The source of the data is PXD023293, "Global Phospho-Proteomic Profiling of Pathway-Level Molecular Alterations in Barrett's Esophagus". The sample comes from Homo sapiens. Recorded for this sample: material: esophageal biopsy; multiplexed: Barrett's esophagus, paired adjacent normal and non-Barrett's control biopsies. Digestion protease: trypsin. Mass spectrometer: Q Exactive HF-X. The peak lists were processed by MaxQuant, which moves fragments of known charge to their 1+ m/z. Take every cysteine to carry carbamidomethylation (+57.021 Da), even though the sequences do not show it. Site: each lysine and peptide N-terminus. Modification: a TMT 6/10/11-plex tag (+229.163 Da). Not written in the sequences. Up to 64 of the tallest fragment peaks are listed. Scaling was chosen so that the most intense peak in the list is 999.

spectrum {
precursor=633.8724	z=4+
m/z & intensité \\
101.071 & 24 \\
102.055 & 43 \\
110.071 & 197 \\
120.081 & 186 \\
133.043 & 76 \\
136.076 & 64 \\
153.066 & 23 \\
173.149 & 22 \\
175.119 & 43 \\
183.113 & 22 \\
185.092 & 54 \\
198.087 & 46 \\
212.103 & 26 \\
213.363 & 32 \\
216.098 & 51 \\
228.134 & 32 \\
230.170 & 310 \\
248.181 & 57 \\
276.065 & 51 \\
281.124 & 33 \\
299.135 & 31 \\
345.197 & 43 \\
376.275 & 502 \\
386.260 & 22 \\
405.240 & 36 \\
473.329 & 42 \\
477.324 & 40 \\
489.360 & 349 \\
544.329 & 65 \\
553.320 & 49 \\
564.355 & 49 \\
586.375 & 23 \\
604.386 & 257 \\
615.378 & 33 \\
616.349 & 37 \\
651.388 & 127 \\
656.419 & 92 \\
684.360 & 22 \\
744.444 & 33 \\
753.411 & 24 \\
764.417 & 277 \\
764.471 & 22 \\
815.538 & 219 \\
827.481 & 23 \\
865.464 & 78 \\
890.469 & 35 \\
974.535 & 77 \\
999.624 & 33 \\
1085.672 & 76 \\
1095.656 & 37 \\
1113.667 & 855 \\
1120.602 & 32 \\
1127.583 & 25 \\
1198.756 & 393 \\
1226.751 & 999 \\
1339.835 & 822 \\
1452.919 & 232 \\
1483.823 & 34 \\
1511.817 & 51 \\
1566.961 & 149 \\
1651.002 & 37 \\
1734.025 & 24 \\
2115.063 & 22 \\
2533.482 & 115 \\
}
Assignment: DLKPSNLLLNTTCDLK 0.65; or DLKPSNLLINTTCDLK 0.30
These differ only by I and L, which have the same mass.
Measured neutral mass: 2531.460 Da
Ion assignments under the best match:
* 133.043 = imm C(cam)
* 185.092 = internal PS
* 198.087 = internal NT-H2O
* 216.098 = internal NT
* 228.134 = internal NL
* 230.170 = whole tag
* 276.065 = internal CD
* 281.124 = internal PSN-H2O
* 299.135 = internal PSN
* 345.197 = b1
* 376.275 = y1
* 489.360 = y2
* 586.375 = y3-H2O
* 604.386 = y3
* 764.417 = y4
* 815.538 = b3
* 865.464 = y5
* 999.624 = b5
* 1085.672 = a6
* 1095.656 = b6-H2O
* 1113.667 = b6
* 1198.756 = a7
* 1226.751 = b7
* 1339.835 = b8
* 1452.919 = b9
* 1566.961 = b10